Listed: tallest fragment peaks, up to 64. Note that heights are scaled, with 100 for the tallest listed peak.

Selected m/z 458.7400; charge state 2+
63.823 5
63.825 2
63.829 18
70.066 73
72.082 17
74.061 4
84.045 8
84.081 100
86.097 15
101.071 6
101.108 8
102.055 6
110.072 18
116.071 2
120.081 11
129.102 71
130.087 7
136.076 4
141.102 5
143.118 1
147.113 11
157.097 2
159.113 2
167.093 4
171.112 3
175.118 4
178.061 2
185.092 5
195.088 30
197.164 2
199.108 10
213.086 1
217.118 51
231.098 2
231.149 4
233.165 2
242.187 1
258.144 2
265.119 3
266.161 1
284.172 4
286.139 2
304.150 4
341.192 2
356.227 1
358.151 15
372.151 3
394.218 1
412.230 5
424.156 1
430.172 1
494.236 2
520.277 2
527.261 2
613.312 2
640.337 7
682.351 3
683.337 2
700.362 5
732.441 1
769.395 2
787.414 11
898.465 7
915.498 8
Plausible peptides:
1) KLNEQSPT (0.95)
Mods: none; Chemical formula: C38H65N11O15; Calculated monoisotopic mass: 915.4662 Da; Cleavages seen: 4 of 7; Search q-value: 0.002; Neutral mass: 915.465 Da; Peptide ends: one end was not made by the enzyme; Residues the ladder does not order: K1-L2, E4-Q5, P7-T8
Assigned peaks: 70.066 = imm(P), 74.061 = imm(T), 84.045 = imm(E-H2O), 84.081 = imm(K-NH3), 86.097 = imm(L/I), 101.071 = imm(Q), 101.108 = a1, 102.055 = y1-H2O, 199.108 = y2-H2O, 217.118 = y2, 242.187 = b2, 286.139 = y3-H2O, 304.150 = y3, 356.227 = b3, 372.151 = int(NEQ), 682.351 = b6-H2O, 683.337 = b6-NH3, 700.362 = b6

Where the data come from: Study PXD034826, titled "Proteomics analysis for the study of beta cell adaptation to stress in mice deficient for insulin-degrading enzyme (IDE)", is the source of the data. Sample source (organism): Mus musculus. Sample conditions: strain: NOD; material: pancreatic islets. Enzyme used for proteolysis: trypsin. Tandem mass spectra were obtained on timsTOF. Processing: isotope clusters collapsed and converted to charge 1; other peaks left as measured.